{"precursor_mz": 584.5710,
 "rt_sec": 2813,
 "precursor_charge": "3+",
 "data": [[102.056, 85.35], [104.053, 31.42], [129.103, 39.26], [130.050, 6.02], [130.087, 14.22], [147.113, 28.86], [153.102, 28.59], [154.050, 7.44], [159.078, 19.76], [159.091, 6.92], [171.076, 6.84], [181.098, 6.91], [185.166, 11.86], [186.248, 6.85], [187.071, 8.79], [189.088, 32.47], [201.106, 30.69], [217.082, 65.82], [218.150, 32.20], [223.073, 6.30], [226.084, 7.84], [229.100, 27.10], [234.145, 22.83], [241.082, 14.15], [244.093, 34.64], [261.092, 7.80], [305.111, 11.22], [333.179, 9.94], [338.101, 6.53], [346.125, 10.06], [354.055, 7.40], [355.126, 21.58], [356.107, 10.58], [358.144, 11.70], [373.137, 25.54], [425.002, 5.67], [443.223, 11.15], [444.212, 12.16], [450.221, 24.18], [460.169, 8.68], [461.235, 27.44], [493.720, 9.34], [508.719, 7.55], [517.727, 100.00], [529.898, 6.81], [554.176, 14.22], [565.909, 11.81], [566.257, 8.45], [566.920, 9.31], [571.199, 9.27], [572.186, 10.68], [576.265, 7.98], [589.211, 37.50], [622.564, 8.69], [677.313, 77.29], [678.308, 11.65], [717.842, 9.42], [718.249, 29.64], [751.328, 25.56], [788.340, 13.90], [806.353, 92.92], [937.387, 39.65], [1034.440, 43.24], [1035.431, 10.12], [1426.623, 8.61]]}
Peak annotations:
  147.113 y1 +K
  218.150 y2 +A
  333.179 y3 +N(deam)
  461.235 y4 +Q
  576.265 y5 +D
  677.313 y6 +T
  806.353 y7 +E
  937.387 y8 +M
  1034.440 y9 +P
  517.727 y9++
  217.082 b2 +SE
  346.125 b3 +E
  460.169 b4 +N
  589.211 b5 +E
  718.249 b6 +E
  129.103 y1-H2O
  130.087 y1-NH3
  443.223 y4-H2O
  444.212 y4-NH3
  788.340 y7-H2O
  508.719 y9-H2O++
  571.199 b5-H2O
  572.186 b5-NH3
  189.088 a2
  159.078 int(N(deam)A-CO)
  187.071 int(N(deam)A)
  201.106 int(PM-CO)
  226.084 int(EN-H2O)
  229.100 int(PM)
  244.093 int(EN)
  261.092 int(ME)
  355.126 int(EEN-H2O)
  358.144 int(EPM)
  373.137 int(EEN)
  102.056 immonium E
  104.053 immonium M
Sequence: SEENEEPMETDQN(deam)AK (98%)
Monoisotopic mass: 1750.6840 Da | Mass error: +4.1 ppm | Explained intensity: 77% | Protein: Heat shock 70 kDa protein 4 (HSPA4, P34932) | Location: 503-517 | Organism: Homo sapiens | Stretches of unproven order: S1-E2

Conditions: Species sampled: Homo sapiens. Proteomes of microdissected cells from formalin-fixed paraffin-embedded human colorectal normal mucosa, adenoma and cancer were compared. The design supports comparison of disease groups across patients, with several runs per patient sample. Sample conditions: material: colorectal tissue, microdissected cells (FFPE); clinical group: adenoma. Digestion: trypsin. Frag. method: HCD.